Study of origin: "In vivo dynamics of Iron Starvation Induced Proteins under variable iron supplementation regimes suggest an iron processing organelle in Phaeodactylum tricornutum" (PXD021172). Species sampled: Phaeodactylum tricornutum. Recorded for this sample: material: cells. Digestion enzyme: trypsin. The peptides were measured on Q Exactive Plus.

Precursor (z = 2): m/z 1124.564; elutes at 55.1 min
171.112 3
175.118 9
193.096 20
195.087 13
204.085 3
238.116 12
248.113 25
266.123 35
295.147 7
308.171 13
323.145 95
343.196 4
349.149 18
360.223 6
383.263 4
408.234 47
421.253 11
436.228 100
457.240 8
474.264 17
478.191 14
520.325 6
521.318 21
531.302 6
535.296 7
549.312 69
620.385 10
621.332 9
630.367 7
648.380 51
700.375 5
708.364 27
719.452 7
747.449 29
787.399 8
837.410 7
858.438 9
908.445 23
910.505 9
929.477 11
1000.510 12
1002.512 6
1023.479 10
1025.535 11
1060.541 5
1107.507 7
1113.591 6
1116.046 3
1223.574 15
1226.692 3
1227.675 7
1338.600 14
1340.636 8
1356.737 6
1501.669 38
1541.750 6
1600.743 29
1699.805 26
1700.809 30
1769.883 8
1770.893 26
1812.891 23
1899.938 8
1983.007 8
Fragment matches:
- int(GI), 171.11
- int(HG), 195.09
- b3-H2O, 248.11
- b3, 266.12
- a4, 295.15
- int(HGI), 308.17
- b4, 323.15
- y3-NH3, 343.20
- int(SFN), 349.15
- y3, 360.22
- int(GIIV), 383.26
- a5, 408.23
- int(HGII), 421.25
- b5, 436.23
- y4-NH3, 457.24
- y4, 474.26
- int(ESFN), 478.19
- a6, 521.32
- b6-H2O, 531.30
- b6, 549.31
- a7, 620.39
- y5, 621.33
- b7-H2O, 630.37
- b7, 648.38
- y6, 708.36
- a8, 719.45
- b8, 747.45
- y7, 837.41
- y8, 908.45
- b9, 910.51
- b10, 1025.54
- y19^2, 1060.54
- prec-NH3^2, 1116.05
- y11, 1223.57
- y12, 1338.60
- y13, 1501.67
- y14, 1600.74
- y15, 1699.81
- y15+i, 1700.81
- y16, 1812.89
- y18, 1983.01
Putative peptide: GAHGIIVVYDVTDAESFNNVK (99%)
Modifications: none
Elemental formula: C100H154N26O33
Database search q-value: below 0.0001
Source protein: Uncharacterized protein (PTTT1_LOCUS22837, A0A8J9S6A1)
Residues: 35-55
Species: Phaeodactylum tricornutum
Neutral mass: 2247.113 Da
Residues the ladder does not order: G1-A2, V11-D13, N19-K21